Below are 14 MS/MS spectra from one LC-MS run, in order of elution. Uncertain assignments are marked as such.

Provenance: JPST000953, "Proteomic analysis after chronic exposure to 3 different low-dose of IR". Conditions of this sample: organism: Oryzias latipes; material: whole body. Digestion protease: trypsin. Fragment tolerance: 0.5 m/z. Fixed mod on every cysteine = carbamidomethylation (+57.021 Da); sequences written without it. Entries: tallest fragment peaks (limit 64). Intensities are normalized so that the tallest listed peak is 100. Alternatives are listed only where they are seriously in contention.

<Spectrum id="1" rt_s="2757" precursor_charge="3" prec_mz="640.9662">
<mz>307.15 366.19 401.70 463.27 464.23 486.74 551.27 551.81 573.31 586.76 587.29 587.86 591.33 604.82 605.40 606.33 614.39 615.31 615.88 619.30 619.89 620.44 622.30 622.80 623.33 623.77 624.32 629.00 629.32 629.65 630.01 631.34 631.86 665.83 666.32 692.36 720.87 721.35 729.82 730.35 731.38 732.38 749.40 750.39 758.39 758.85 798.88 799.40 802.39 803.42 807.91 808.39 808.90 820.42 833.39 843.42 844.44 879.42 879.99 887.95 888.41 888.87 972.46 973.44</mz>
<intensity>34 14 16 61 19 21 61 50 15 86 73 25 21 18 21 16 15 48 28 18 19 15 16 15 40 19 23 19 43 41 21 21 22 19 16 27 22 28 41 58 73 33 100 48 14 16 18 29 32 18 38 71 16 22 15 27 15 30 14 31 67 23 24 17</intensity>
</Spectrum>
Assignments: {"y2 +CK": 307.15, "y4 +GV": 463.27, "y5 +Q": 591.33, "y6 +T": 692.36, "y7 +G": 749.40, "y8 +A": 820.42, "b6": 731.38, "b6++": 366.19, "b8 +LQ": 972.46, "b8++": 486.74, "b9++ +E": 551.27, "b10++ +A": 586.76, "b11++ +G": 615.31, "b12++ +T": 665.83, "b13++ +Q": 729.82, "b14++ +G": 758.39, "b15++ +V": 807.91, "b16++ +C": 887.95, "y5-H2O": 573.31, "b13-H2O++": 720.87, "y4 isotope": 464.23, "b6 isotope": 732.38, "y7 isotope": 750.39, "b8 isotope": 973.44}
Top hit: THN(deam)VYDLQEAGTQGVCK
Confidence: 65%
Could also be: THNVYDLQ(deam)EAGTQGVCK - 25%
Localization is not certain.

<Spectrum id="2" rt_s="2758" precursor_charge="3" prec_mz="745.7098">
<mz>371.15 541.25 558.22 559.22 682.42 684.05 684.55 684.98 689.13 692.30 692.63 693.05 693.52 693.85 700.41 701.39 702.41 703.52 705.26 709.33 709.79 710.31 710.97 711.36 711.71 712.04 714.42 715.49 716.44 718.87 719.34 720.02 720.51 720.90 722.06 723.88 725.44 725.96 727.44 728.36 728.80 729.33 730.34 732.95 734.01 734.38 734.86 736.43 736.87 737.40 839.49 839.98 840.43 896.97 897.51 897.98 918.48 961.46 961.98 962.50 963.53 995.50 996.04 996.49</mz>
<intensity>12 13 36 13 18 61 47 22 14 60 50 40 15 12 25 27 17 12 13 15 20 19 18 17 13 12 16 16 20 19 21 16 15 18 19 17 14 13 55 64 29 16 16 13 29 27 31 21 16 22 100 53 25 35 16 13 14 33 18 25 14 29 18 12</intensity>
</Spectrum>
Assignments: {"y6": 700.41, "y15++": 839.49, "y16++ +D": 896.97, "y17++ +E": 961.46, "y18+++ +K": 684.05, "b5": 558.22, "b13++": 718.87, "b18++": 995.50, "b5-NH3": 541.25, "b5 isotope": 559.22}
Top hit: ANKEDPGYQ(deam)VAVYVDKPNAR
Confidence: 40%
Could also be: ANKEDPGYQVAVYVDKPN(deam)AR - 30%
Localization is not certain.

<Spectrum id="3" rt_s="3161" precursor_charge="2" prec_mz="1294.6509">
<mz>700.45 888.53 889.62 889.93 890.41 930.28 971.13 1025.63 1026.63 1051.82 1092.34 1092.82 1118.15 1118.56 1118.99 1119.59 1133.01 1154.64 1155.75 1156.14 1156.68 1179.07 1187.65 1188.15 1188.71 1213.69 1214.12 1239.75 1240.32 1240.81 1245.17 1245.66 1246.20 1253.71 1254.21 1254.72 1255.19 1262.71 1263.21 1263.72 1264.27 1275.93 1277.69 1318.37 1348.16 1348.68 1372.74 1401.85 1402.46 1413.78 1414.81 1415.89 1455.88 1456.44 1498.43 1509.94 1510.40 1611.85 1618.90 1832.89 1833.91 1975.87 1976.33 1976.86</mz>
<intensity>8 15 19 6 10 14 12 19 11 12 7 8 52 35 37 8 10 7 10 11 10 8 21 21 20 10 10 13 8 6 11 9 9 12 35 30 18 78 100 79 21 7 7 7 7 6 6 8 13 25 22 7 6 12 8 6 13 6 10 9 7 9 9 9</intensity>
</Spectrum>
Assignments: {"y6": 700.45, "y8 +ST": 888.53, "y9 +H": 1025.63, "y10 +Q(deam)": 1154.64, "y21++": 1188.15, "y22++ +N": 1245.17, "y21-H2O++": 1179.07, "b11-H2O": 1156.68, "b12-H2O": 1253.71, "b12-NH3": 1254.72, "y9 isotope": 1026.63}
Top hit: VNSVEILSANM(ox)PYQ(deam)HSTGNIQIR
Confidence: 75%
Could also be: none

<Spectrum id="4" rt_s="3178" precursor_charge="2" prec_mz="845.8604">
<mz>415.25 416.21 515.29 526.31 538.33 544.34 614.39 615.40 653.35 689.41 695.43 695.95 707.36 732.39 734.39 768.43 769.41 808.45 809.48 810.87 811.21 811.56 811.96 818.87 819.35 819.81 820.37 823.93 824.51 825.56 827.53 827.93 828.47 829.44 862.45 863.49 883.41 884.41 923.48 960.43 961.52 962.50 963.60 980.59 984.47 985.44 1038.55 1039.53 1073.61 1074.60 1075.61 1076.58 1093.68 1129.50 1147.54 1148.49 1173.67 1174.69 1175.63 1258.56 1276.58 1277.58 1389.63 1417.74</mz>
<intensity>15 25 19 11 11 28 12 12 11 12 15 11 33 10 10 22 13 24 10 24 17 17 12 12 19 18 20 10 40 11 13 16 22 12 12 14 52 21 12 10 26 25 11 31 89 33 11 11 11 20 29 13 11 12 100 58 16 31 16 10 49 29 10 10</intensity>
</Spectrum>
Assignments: {"y4": 538.33, "y5 +D": 653.35, "y6 +D": 768.43, "y7 +D": 883.41, "y8 +T": 984.47, "y9 +Y": 1147.54, "y10 +E": 1276.58, "y11 +L": 1389.63, "y11++": 695.43, "b4": 415.25, "b5 +E": 544.34, "b6 +Y": 707.36, "b7 +T": 808.45, "b8 +D": 923.48, "b9 +D": 1038.55, "y9-H2O": 1129.50, "y10-H2O": 1258.56, "b5-H2O": 526.31, "b6-H2O": 689.41, "y6 isotope": 769.41, "b7 isotope": 809.48, "y7 isotope": 884.41, "y8 isotope": 985.44, "y9 isotope": 1148.49, "y10 isotope": 1277.58}
Top hit: SDVLEYTDDDFESR
Confidence: 99%
Could also be: none
Elemental formula: C71H103N17O31
Theoretical neutral mass: 1689.7006 Da

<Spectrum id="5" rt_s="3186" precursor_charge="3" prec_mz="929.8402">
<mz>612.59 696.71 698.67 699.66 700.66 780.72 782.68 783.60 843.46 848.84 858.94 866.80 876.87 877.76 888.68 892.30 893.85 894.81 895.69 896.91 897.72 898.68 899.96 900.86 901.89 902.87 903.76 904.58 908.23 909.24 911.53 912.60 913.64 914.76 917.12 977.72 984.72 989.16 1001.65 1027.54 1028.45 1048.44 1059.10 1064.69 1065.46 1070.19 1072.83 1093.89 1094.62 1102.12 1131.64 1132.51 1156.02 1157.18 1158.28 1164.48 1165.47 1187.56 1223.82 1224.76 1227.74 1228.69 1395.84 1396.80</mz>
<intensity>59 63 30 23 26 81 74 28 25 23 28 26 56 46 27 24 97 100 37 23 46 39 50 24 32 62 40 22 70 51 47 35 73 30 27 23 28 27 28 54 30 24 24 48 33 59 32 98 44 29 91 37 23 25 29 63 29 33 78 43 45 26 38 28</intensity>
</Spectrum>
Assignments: {"y9": 913.64, "y10 +A": 984.72, "y13 +PAA": 1223.82, "y15++ +PA": 696.71, "y17++ +PA": 780.72, "y19++ +PE": 893.85, "b11": 1001.65, "b13 +PE": 1227.74, "b15 +PA": 1395.84, "b15++": 698.67, "b17++ +PA": 782.68, "b19++ +PA": 866.80, "y9 isotope": 914.76, "y13 isotope": 1224.76, "b13 isotope": 1228.69, "b15 isotope": 1396.80}
Top hit: KAEPAPAPAPAPEPAPAPAAAPAIDLSAVK as its M+1 isotope
Confidence: 85%
Could also be: none
Elemental formula: C127H204N32O38
Theoretical neutral mass: 2785.5014 Da

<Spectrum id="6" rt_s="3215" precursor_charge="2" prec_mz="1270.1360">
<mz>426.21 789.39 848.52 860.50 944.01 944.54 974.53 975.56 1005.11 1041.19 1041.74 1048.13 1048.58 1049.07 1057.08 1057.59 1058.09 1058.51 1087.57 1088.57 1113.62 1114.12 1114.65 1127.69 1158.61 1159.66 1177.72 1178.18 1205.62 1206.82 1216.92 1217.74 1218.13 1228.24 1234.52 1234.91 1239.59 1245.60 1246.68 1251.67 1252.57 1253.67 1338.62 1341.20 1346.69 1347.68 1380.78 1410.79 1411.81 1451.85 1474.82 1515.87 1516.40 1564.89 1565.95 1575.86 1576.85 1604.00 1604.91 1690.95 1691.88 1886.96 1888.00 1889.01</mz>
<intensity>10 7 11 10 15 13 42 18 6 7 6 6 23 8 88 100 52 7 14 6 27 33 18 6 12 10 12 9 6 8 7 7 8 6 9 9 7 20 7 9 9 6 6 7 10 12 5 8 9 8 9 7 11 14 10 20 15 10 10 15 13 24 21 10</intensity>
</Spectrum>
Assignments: {"y7": 789.39, "y8 +A": 860.50, "y9 +N": 974.53, "y10 +I": 1087.57, "y11 +A": 1158.61, "y12 +S": 1245.60, "y13 +T": 1346.69, "y14 +Q": 1474.82, "y15 +T": 1575.86, "y16 +D": 1690.95, "y18 +PV": 1886.96, "y18++": 944.01, "y20++ +PE": 1057.08, "y21++ +I": 1113.62, "y22++ +Q": 1177.72, "y23++ +L": 1234.52, "b4": 426.21, "b8": 848.52, "b13": 1380.78, "b14 +A": 1451.85, "b15 +I": 1564.89, "y20-H2O++": 1048.13, "y9 isotope": 975.56, "y10 isotope": 1088.57, "y11 isotope": 1159.66, "y12 isotope": 1246.68, "b15 isotope": 1565.95, "y15 isotope": 1576.85, "y16 isotope": 1691.88, "y18 isotope": 1888.00}
Top hit: ALQIPEPVDTQTSAINAQEAEANK as its M+1 isotope
Confidence: 75%
Could also be: ALQIPEPVDTQTSAIN(deam)AQEAEANK - 20%
The extra dalton could be deamidation or an isotope peak.

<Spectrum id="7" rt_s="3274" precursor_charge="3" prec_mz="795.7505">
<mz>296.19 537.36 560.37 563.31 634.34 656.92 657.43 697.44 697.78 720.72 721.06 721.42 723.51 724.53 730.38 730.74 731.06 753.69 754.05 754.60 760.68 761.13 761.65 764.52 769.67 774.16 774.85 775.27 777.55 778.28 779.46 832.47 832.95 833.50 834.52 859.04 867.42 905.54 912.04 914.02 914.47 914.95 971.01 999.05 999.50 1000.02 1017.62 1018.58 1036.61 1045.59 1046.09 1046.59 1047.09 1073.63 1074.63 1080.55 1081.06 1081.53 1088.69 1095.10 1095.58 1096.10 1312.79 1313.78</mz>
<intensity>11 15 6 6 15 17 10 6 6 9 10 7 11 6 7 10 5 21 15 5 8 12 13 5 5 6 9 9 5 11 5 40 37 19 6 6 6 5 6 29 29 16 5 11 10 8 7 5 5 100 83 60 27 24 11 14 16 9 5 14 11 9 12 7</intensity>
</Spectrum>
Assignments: {"y4": 563.31, "y5 +A": 634.34, "y8 +ATV": 905.54, "y10 +PA": 1073.63, "y10++": 537.36, "y15++": 859.04, "y18++ +PFE": 1045.59, "y19++ +V": 1095.10, "y19+++": 730.74, "b3 +PVV": 296.19, "b11": 1312.79, "b11++": 656.92, "b17++": 912.04, "y16-H2O++": 914.47, "y18-H2O++": 1036.61, "a9": 1088.69, "y10 isotope": 1074.63, "b11 isotope": 1313.78}
Top hit: PVVPFEQRYPVPAATVAVECR
Confidence: 90%
Could also be: none
Elemental formula: C108H169N29O30S
Theoretical neutral mass: 2384.2311 Da

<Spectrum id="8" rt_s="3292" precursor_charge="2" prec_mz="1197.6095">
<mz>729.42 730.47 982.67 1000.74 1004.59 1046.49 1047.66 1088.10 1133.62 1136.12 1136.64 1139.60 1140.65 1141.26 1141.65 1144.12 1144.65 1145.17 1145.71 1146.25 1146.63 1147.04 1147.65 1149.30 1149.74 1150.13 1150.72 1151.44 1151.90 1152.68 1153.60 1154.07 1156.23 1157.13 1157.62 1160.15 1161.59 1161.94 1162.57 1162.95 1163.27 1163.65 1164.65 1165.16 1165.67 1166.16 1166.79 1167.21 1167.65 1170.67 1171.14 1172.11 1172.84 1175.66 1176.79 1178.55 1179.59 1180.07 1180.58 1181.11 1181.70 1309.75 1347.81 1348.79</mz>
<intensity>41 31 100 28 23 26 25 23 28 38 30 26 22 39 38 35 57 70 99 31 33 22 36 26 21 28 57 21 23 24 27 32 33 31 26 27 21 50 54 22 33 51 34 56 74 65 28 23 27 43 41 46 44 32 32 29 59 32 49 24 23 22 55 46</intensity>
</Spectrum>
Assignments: {"y7": 729.42, "y10 +TGL": 1000.74, "y11 +M(ox)": 1147.65, "y13 +SL": 1347.81, "b8": 1046.49, "b9 +S": 1133.62, "y13 isotope": 1348.79}
Top hit: TYVYKYEVSLM(ox)TGLPEEGLGK as its M+1 isotope
Confidence: 60%
Could also be: none

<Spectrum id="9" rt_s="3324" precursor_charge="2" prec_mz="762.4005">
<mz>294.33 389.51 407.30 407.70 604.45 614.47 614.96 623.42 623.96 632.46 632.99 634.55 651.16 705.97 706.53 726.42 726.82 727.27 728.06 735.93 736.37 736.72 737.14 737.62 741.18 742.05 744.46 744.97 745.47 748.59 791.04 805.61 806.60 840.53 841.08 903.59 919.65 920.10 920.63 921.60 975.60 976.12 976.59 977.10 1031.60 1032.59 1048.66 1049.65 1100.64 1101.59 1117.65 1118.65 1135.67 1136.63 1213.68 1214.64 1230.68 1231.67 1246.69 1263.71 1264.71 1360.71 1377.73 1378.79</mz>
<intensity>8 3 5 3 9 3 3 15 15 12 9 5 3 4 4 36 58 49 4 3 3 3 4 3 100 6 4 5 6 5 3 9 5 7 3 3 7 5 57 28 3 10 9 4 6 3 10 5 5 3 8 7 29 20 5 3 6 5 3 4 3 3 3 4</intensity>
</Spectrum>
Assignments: {"y2 +FK": 294.33, "y3 +L": 407.30, "y5 +NL": 634.55, "y6 +N": 748.59, "y7 +G": 805.61, "y8 +N(deam)": 920.63, "y9 +Q": 1048.66, "y10 +S": 1135.67, "y11 +Q": 1263.71, "y11++": 632.46, "y12++ +F": 705.97, "b5": 604.45, "b11": 1230.68, "b12 +F": 1377.73, "y8-NH3": 903.59, "y9-NH3": 1031.60, "y11-NH3": 1246.69, "y11-H2O++": 623.42, "b10-NH3": 1100.64, "b11-NH3": 1213.68, "b12-NH3": 1360.71, "a9": 976.59, "y7 isotope": 806.60, "y8 isotope": 921.60, "y9-NH3 isotope": 1032.59, "y9 isotope": 1049.65, "b10-NH3 isotope": 1101.59, "y10 isotope": 1136.63, "b11-NH3 isotope": 1214.64, "b11 isotope": 1231.67, "y11 isotope": 1264.71}
Top hit: LFQSQN(deam)GNNLLFK
Confidence: 90%
Could also be: none
Elemental formula: C69H106N18O21
Theoretical neutral mass: 1522.7780 Da

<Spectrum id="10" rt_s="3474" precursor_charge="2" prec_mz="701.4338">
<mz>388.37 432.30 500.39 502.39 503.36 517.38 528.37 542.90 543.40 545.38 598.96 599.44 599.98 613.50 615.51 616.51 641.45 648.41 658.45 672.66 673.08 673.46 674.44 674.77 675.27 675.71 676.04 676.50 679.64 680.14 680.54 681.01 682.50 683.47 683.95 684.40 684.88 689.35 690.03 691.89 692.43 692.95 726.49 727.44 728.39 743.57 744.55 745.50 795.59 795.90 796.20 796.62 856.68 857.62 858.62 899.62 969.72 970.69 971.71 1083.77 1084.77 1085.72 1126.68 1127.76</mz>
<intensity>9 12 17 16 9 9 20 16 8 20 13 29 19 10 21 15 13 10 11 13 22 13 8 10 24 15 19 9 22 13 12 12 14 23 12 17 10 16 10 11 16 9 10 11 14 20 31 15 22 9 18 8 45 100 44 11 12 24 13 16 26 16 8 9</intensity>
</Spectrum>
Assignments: {"y3 +IKK": 388.37, "y4 +N(deam)": 503.36, "y5 +L": 616.51, "y6 +Q": 744.55, "y7 +L": 857.62, "y8 +I": 970.69, "y9 +N": 1084.77, "y9++": 542.90, "y11++ +FL": 673.08, "b4": 432.30, "b5 +I": 545.38, "b6 +L": 658.45, "b8 +QL": 899.62, "b10 +N(deam)I": 1127.76, "b5-NH3": 528.37, "b6-NH3": 641.45, "a5": 517.38, "y5-NH3 or y10++": 599.44, "precursor-H2O++": 692.43, "y6 isotope": 745.50, "y7 isotope": 858.62, "y8 isotope": 971.71, "y9 isotope": 1085.72}
Top hit: GFLNILQLN(deam)IKK
Confidence: 85%
Could also be: none
Elemental formula: C66H112N16O17
Theoretical neutral mass: 1400.8391 Da

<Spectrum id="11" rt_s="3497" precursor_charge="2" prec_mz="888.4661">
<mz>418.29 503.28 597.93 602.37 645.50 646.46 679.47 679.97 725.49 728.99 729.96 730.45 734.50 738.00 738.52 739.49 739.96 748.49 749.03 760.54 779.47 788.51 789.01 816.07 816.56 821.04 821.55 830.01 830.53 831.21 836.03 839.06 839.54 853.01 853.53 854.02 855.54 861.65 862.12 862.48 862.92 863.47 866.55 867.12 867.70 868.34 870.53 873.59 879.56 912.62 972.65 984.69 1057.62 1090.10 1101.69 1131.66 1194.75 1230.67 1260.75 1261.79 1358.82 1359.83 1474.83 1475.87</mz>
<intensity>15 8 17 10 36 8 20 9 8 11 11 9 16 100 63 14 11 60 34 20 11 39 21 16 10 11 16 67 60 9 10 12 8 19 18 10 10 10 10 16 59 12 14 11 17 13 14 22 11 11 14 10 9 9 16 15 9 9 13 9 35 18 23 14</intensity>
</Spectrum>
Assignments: {"y3 +HYV": 418.29, "y5 +KV": 645.50, "y6 +D": 760.54, "y7 +I": 873.59, "y8 +V": 972.65, "y9 +E": 1101.69, "y10 +E": 1230.67, "y12 +PF": 1474.83, "y12++": 738.00, "y13++ +T": 788.51, "b10": 1131.66, "b12 +KV": 1358.82, "b13++ +H": 748.49, "b14++ +Y": 830.01, "y7-H2O": 855.54, "precursor-H2O++": 879.56, "y5 isotope": 646.46, "y12 isotope": 1475.87}
Top hit: SLTPFEEVIDKVHYV
Confidence: 99%
Could also be: none
Elemental formula: C83H126N18O25
Theoretical neutral mass: 1774.9142 Da

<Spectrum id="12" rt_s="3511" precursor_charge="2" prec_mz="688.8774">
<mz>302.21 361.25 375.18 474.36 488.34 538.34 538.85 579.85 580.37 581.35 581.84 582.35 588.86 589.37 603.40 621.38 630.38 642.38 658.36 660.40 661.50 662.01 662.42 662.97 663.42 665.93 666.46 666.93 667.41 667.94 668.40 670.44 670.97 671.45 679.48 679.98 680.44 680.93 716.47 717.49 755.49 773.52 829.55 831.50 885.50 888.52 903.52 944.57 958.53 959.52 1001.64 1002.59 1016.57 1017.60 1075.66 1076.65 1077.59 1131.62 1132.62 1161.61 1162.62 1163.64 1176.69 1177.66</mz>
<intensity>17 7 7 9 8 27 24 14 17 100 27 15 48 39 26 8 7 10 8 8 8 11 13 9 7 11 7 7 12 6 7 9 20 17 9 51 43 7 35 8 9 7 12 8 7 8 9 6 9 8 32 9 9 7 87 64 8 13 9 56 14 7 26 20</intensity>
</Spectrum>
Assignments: {"y3 +DKV": 361.25, "y4 +I": 474.36, "y7 +EEV": 831.50, "y9 +PF": 1075.66, "y9++": 538.34, "y10 +T": 1176.69, "y10++": 588.86, "b3 +SLT": 302.21, "b8": 903.52, "b9 +I": 1016.57, "b10 +D": 1131.62, "b11++ +K": 630.38, "b6-NH3": 658.36, "b8-H2O": 885.50, "precursor-H2O++": 679.98, "b9 isotope": 1017.60, "y9 isotope": 1076.65, "b10 isotope": 1132.62, "y10 isotope": 1177.66}
Top hit: SLTPFEEVIDKV
Confidence: 98%
Could also be: none
Elemental formula: C63H101N13O21
Theoretical neutral mass: 1375.7235 Da

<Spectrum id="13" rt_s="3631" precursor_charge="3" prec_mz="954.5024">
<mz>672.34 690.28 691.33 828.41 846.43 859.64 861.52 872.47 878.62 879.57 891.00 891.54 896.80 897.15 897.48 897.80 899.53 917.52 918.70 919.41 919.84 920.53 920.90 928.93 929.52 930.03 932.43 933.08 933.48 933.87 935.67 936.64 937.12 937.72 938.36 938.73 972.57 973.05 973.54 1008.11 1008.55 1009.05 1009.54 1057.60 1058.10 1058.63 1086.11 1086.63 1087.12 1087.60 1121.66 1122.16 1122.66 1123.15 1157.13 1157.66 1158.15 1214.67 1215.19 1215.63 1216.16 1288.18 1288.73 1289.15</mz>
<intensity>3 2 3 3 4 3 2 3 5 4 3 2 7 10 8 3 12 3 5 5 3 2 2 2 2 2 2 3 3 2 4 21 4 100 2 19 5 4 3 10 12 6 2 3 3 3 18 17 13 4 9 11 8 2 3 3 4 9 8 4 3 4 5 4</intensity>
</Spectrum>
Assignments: {"y19++": 1008.11, "y21++ +GV": 1086.11, "y22++ +A": 1121.66, "y24++ +DA": 1214.67, "y26+++ +LM(ox)": 897.15, "b7": 690.28, "b9 +GV": 846.43, "b10 +A": 917.52, "b10-H2O": 899.53}
Top hit: TALM(ox)DAAGVASLLSTAEAVVTELPKEEK as its M+1 isotope
Confidence: 90%
Could also be: none
Elemental formula: C123H210N30O45S
Theoretical neutral mass: 2859.4787 Da

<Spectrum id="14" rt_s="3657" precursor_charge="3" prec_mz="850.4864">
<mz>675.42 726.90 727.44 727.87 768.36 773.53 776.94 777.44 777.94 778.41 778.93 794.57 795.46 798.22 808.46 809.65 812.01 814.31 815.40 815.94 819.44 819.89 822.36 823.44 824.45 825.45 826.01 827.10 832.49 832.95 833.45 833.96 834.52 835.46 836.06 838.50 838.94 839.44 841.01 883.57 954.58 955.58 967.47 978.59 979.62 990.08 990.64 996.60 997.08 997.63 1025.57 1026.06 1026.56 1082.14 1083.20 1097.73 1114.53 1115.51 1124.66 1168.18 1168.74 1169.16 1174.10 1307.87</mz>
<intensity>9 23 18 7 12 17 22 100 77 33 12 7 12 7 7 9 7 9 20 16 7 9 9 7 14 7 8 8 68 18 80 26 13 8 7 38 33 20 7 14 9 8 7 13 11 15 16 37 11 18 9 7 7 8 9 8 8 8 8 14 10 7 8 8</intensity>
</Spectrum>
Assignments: {"y7": 675.42, "y8 +Y": 838.50, "y9 +E": 967.47, "y10 +F": 1114.53, "y13++ +PIK": 726.90, "y14++ +T": 777.44, "y15++ +L": 833.96, "y17++ +QL": 954.58, "y18++ +A": 990.08, "y19++ +A": 1025.57, "y20++ +L": 1082.14, "y22++ +TA": 1168.18, "b9": 883.57, "b10 +L": 996.60, "b11 +T": 1097.73, "b13 +PI": 1307.87, "b10-H2O": 978.59}
Top hit: LTTALAAQLLTPIKFEYTN(deam)GVVGK
Confidence: 90%
Could also be: none
Elemental formula: C118H193N27O35
Theoretical neutral mass: 2548.4152 Da